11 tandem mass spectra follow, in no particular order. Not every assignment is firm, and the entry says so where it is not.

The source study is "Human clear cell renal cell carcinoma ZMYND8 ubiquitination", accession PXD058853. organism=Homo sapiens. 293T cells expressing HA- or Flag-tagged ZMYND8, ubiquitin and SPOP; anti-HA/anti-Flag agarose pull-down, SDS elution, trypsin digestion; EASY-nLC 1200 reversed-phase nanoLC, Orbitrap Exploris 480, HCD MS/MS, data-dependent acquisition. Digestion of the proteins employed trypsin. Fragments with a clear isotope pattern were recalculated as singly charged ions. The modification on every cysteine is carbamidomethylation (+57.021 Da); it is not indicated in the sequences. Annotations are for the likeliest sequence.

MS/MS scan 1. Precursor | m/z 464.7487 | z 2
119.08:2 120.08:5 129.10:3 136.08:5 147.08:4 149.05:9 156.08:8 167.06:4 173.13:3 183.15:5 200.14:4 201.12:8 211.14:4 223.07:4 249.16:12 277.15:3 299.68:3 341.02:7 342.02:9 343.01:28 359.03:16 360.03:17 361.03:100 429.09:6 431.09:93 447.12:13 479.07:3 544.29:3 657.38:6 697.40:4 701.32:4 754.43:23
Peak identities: 754.43 = y6; 156.08 = y1; 657.38 = y5; 120.08 = imm. F; 147.08 = a2; 544.29 = y4
Best hit: SSPLIQFH
How sure: 80%
Observed mass: 927.483 Da

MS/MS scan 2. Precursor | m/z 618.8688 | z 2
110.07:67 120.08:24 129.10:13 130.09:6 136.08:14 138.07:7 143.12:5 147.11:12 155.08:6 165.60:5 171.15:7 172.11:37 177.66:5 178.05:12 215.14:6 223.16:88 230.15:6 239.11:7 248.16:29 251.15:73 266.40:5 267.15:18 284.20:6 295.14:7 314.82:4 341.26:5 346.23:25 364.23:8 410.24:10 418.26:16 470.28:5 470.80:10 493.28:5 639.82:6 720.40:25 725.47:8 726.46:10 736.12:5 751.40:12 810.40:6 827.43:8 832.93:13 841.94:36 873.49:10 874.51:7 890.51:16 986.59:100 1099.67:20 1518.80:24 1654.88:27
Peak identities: 986.59 = y9; 223.16 = a2; 251.15 = b2; 110.07 = imm. H; 248.16 = y2; 346.23 = b3-H2O; 720.40 = b6; 1099.67 = y10; 890.51 = b8; 418.26 = y4; 129.10 = y1-H2O; 147.11 = y1; 726.46 = y7-H2O; 410.24 = b7++; 364.23 = b3; 130.09 = y1-NH3; 230.15 = y2-H2O; 284.20 = IVA internal; 493.28 = b4
Best hit: HIIENIVAVTK
How sure: 99%
Molecular formula: C56H97N15O16
Observed mass: 1235.723 Da

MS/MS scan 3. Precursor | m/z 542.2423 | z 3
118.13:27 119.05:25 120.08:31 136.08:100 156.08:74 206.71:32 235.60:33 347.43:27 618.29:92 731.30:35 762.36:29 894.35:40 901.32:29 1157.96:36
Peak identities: 136.08 = imm. Y; 618.29 = y5; 156.08 = y1; 894.35 = b7; 731.30 = b6; 120.08 = imm. F
Best hit: KDDEENYLDLFSH
How sure: 85%
Molecular formula: C71H101N17O27
Observed mass: 1623.705 Da

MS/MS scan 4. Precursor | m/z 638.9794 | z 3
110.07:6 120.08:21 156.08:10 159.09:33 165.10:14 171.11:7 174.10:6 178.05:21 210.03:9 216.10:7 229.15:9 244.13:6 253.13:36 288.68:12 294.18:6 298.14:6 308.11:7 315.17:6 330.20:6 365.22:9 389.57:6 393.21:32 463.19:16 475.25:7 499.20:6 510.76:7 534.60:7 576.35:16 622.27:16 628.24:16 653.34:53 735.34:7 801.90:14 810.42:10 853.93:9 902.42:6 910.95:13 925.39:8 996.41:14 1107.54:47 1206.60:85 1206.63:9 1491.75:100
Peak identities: 253.13 = y2; 576.35 = y5; 463.19 = b8++; 628.24 = b5; 996.41 = b9; 288.68 = y5++; 156.08 = y1; 110.07 = imm. H; 499.20 = b4; 330.20 = y6-H2O++
Best hit: THEMEPAEAIETPLLPH
How sure: 90%
Molecular formula: C84H131N21O28S
Observed mass: 1913.916 Da

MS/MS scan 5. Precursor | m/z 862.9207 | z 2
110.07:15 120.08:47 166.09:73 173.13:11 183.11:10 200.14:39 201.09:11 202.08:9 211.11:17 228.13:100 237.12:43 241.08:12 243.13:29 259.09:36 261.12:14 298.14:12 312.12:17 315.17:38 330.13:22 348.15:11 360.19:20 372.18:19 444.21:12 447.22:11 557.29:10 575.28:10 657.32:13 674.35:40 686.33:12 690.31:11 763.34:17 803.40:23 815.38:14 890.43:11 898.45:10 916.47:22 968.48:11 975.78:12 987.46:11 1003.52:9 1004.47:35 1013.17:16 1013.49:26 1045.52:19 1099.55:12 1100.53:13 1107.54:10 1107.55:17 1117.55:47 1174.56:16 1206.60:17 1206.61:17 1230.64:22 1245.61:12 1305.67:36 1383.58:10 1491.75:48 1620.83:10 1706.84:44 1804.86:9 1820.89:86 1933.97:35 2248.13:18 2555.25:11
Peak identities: 228.13 = b2; 166.09 = y1; 120.08 = imm. F; 1117.55 = b10; 237.12 = y2; 674.35 = b6; 200.14 = a2; 315.17 = b3; 259.09 = EE internal; 1004.47 = b9; 243.13 = EL internal; 1230.64 = b11; 330.13 = EEA internal; 360.19 = PYV internal; 372.18 = LEE internal; 211.11 = b2-NH3; 312.12 = EEA-H2O internal; 261.12 = PY internal; 657.32 = b6-NH3; 1100.53 = b10-NH3; 241.08 = EE-H2O internal; 1099.55 = b10-H2O; 444.21 = SNEL internal; 298.14 = b3-NH3; 348.15 = y3-H2O; 201.09 = EA internal; 690.31 = PYVSNE internal; 447.22 = SPYV internal; 575.28 = b5; 202.08 = SN internal
Best hit: NLSPYVSNELLEEAF
How sure: 99%
Molecular formula: C78H117N17O27
Observed mass: 1723.827 Da

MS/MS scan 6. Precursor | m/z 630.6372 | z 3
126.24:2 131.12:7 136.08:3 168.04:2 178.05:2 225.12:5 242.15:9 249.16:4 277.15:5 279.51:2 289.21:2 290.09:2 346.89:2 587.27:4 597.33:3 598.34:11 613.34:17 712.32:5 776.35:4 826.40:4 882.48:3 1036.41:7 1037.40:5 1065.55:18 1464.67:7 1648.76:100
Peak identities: 1648.76 = y15; 613.34 = y5; 242.15 = b2; 1464.67 = y13; 225.12 = b2-NH3; 776.35 = y14++; 826.40 = b8
Best hit: LQPSSSPENSLDPFPPR + a sodium ion in place of a proton (+21.982 Da) (site open)
How sure: 40%
Observed mass: 1888.890 Da

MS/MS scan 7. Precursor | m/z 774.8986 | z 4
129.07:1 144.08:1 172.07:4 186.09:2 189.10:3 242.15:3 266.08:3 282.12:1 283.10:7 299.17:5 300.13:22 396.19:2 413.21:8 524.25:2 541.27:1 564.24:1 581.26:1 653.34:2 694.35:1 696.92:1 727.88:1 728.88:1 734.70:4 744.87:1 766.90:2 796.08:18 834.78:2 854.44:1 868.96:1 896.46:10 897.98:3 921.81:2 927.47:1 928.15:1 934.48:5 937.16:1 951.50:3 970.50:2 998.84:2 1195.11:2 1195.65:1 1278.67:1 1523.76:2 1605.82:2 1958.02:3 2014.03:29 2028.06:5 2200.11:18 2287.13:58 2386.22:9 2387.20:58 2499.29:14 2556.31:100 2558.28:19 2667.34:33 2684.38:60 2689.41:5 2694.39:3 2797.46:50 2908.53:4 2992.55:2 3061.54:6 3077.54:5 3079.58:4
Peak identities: none made
Best hit: unassigned
Observed mass: 3095.565 Da

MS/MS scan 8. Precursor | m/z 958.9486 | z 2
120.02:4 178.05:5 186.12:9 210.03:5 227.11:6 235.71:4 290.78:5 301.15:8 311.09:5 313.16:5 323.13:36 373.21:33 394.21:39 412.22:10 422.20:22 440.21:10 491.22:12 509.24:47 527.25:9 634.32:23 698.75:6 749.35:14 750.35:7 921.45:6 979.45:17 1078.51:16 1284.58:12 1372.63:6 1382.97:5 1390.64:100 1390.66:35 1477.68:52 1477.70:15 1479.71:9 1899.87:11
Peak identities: 1390.64 = y12; 1477.68 = y13; 509.24 = b5-H2O; 323.13 = b3-H2O; 373.21 = y3; 634.32 = y5; 422.20 = b4-H2O; 979.45 = y8; 1078.51 = y9; 749.35 = y6; 440.21 = b4; 527.25 = b5; 301.15 = NVS internal; 921.45 = b9-NH3; 227.11 = b2; 1372.63 = y12-H2O; 313.16 = a3
Best hit: EPNVSPSQVTEN(deam)NFPEK
How sure: 95%
Molecular formula: C82H125N21O32
Observed mass: 1915.883 Da

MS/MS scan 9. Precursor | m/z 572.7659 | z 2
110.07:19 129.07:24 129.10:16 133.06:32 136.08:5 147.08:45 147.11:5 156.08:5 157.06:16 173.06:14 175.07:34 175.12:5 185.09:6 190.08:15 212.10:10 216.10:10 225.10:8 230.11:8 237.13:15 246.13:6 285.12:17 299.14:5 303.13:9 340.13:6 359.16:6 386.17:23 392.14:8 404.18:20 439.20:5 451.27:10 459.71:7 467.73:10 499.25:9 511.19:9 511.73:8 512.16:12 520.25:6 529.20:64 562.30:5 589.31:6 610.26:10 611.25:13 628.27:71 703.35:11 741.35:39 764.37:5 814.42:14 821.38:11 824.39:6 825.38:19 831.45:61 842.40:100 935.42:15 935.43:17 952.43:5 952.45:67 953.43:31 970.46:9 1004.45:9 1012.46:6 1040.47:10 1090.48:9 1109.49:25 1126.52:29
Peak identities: none made
Best hit: no peptide assigned
Observed mass: 1143.517 Da

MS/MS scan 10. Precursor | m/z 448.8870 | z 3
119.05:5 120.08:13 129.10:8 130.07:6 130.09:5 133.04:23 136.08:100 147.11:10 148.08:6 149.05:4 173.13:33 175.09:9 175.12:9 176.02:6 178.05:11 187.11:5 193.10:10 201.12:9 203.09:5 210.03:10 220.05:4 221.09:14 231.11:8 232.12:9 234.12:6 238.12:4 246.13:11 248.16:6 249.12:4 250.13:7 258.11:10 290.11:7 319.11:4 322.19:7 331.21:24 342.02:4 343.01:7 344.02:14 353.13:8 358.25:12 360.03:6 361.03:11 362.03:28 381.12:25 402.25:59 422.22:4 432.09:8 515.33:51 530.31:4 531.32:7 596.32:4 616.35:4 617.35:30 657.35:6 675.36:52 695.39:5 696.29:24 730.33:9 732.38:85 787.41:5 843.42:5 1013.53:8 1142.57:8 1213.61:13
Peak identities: 1213.61 = y11; 147.11 = y1; 730.33 = y6; 175.09 = a2; 129.10 = y1-H2O; 1013.53 = y9; 231.11 = y4-NH3++; 1142.57 = y10; 248.16 = y2; 203.09 = b2; 130.09 = y1-NH3; 843.42 = y7; 422.22 = y7++
Best hit: MAEGIIHDTETK
How sure: 90%
Molecular formula: C56H93N15O21S
Observed mass: 1343.639 Da

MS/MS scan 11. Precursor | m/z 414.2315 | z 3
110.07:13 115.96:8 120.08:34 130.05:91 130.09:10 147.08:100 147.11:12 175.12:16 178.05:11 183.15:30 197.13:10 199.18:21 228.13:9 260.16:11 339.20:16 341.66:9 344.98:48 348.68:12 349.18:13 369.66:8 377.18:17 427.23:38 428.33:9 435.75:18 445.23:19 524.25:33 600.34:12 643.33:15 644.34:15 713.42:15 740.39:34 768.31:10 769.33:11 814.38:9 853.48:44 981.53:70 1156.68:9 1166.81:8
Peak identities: 147.08 = y1; 130.05 = y1-NH3; 981.53 = b9; 853.48 = b8; 427.23 = b8++; 740.39 = b7; 445.23 = b4; 339.20 = PIQ internal; 643.33 = b6; 110.07 = imm. H; 260.16 = y2
Best hit: GIHHPTPIQIQ
How sure: 99%
Molecular formula: C56H89N17O15
Observed mass: 1239.673 Da